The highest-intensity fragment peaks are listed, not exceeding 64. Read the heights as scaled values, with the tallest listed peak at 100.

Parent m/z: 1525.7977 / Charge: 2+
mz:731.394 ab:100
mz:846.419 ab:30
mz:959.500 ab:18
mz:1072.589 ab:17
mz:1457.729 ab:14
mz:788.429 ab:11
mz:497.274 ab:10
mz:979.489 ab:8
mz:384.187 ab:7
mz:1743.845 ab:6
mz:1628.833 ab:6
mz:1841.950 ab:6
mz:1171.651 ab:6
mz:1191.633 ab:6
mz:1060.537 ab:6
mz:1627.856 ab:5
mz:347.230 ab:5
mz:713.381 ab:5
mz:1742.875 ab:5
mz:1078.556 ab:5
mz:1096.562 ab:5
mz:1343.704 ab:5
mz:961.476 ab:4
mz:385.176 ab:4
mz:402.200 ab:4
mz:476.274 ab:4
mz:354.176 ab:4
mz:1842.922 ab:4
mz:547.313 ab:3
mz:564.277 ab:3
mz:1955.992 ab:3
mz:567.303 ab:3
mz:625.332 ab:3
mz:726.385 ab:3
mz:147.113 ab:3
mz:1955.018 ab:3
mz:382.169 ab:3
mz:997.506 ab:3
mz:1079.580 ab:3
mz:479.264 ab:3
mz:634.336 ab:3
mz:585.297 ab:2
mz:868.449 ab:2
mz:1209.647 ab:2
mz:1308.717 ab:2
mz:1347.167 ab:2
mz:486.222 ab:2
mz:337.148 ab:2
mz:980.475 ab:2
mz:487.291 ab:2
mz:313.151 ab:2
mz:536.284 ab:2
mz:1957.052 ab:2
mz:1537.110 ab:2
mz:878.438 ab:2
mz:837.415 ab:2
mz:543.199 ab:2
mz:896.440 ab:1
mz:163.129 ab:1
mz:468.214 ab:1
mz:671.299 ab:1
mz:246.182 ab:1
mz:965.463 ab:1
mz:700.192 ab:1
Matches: {"AATGTIQN(-17.03)GVTVIVDGINGDVIIDPSAETVK": "leaning, 70%"}
Precursor neutral mass: 3049.581 Da
Peak identities: y1 = 147.113, y2 = 246.182, y3 = 347.230, int QN(-17.03)GV = 382.169, b5-H2O = 384.187, b5 = 402.200, y4 = 476.274, int PSAET = 486.222, b6-H2O = 497.274, y5 = 547.313, b7-H2O = 625.332, y6 = 634.336, y7-H2O = 713.381, y7 = 731.394, y8 = 846.419, a10 = 868.449, b10-H2O = 878.438, b10 = 896.440, y9 = 959.500, b11-H2O = 979.489, b11-NH3 = 980.475, b11 = 997.506, y10 = 1072.589, b12-H2O = 1078.556, b12 = 1096.562, y11 = 1171.651, b13-H2O = 1191.633, b13 = 1209.647, b14 = 1308.717, y13 = 1343.704, y14 = 1457.729, y16 = 1627.856, y17 = 1742.875, y18 = 1841.950, y19 = 1955.018

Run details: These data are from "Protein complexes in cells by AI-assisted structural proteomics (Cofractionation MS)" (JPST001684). The origin of the sample is Bacillus subtilis subsp. subtilis str. 168. Sample conditions: strain: 168. Proteins were proteolysed with trypsin. Acquired on Q Exactive.